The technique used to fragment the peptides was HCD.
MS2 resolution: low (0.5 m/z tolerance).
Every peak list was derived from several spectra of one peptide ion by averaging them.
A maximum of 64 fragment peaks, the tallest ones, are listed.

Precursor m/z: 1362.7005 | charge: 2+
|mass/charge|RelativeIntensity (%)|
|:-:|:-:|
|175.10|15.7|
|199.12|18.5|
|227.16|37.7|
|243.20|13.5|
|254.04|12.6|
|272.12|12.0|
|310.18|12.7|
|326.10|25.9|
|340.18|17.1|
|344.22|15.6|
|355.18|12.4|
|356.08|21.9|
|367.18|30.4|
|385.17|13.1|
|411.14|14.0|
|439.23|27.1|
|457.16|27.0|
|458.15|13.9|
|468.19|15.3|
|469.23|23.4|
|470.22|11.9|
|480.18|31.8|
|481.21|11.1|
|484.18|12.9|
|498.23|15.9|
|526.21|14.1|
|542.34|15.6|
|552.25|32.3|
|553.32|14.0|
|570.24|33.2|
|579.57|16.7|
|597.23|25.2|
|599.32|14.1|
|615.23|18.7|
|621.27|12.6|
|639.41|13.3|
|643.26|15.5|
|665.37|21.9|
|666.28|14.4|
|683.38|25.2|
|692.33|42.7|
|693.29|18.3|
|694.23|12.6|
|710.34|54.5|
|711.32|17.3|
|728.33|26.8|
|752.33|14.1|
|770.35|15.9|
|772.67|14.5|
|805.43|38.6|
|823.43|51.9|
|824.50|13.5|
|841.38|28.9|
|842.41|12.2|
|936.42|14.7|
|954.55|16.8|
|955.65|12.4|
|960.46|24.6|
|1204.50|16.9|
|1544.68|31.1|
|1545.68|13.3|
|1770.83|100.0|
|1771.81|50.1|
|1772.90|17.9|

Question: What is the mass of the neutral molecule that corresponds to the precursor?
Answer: The m/z less the proton mass (1.00728), all multiplied by 2, is 2723.386 Da.

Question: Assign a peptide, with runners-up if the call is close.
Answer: IILETLSAIPEPQDEDTSEQLLNR
Est. probability: 99%
Other candidates: none in contention

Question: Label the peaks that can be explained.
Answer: y1 175.10, a2 199.12, b2 227.16, y2-NH3 272.12, b3 340.18, y3-NH3 385.17, b4 469.23, y4-NH3 498.23, a5 542.34, b5-H2O 552.25, b5-H2O iso1 553.32, b5 570.24, y5 643.26, b6-H2O 665.37, b6 683.38, b7-H2O 752.33, b7 770.35, b8-H2O 823.43, b8-H2O iso1 824.50, b8 or y7-H2O 841.38, b9 954.55, b9 iso1 955.65, y8 960.46, y10 1204.50, y13 1544.68, y13 iso1 1545.68, y15 1770.83, y15 iso1 1771.81

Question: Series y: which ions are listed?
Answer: y1, y5, y8, y10, y13 and y15.

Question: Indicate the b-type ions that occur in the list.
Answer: b2, b3, b4, b5, b6, b7 and b9.

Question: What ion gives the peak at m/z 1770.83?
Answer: The identity of the m/z 1770.83 peak is y15: the last 15 residues (PEPQDEDTSEQLLNR), charge 1+.